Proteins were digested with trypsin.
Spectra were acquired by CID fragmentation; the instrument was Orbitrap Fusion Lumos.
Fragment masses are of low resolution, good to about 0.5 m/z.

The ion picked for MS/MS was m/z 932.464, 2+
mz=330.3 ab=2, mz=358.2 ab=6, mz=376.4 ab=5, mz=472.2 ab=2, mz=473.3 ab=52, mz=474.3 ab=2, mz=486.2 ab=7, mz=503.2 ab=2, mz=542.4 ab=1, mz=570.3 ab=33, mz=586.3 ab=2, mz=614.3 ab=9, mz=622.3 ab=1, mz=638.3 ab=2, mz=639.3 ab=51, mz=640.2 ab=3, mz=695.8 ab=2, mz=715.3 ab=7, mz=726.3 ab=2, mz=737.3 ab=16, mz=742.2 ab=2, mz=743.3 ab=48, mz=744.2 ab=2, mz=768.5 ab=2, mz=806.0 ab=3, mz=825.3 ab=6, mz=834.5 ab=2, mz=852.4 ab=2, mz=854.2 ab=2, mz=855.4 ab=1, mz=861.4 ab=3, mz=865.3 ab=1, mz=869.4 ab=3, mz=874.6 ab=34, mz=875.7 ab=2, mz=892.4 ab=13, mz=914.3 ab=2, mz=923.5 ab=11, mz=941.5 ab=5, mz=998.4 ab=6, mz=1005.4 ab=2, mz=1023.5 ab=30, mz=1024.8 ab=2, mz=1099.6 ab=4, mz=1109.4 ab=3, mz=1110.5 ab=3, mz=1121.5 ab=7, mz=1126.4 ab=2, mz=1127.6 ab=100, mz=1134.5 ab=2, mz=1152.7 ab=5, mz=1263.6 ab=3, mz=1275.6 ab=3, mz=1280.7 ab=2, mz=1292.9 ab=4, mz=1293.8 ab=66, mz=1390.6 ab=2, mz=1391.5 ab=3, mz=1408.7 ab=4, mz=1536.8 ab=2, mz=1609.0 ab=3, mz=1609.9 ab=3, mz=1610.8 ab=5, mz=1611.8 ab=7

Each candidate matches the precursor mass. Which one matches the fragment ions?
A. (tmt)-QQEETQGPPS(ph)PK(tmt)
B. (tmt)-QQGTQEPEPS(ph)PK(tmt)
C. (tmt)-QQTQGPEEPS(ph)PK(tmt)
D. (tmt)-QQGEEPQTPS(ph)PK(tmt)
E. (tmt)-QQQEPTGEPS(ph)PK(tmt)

Result: E, (tmt)-QQQEPTGEPS(ph)PK(tmt).

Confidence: very high
Explained peaks: 376.4 y_1, 473.3 y_2, 474.3 y_2 isotope, 486.2 b_2, 542.4 y_3-H3PO4, 614.3 b_3, 639.3 y_4-H3PO4, 715.3 a_4, 737.3 y_4, 743.3 b_4, 744.2 b_4 isotope, 768.5 y_5-H3PO4, 825.3 y_6-H3PO4, 941.5 b_6, 998.4 b_7, 1023.5 y_8-H3PO4, 1099.6 a_8, 1109.4 b_8-H2O, 1121.5 y_8, 1127.6 b_8, 1152.7 y_9-H3PO4, 1280.7 y_10-H3PO4, 1293.8 b_10-H3PO4, 1390.6 b_11-H3PO4, 1391.5 b_10, 1408.7 y_11-H3PO4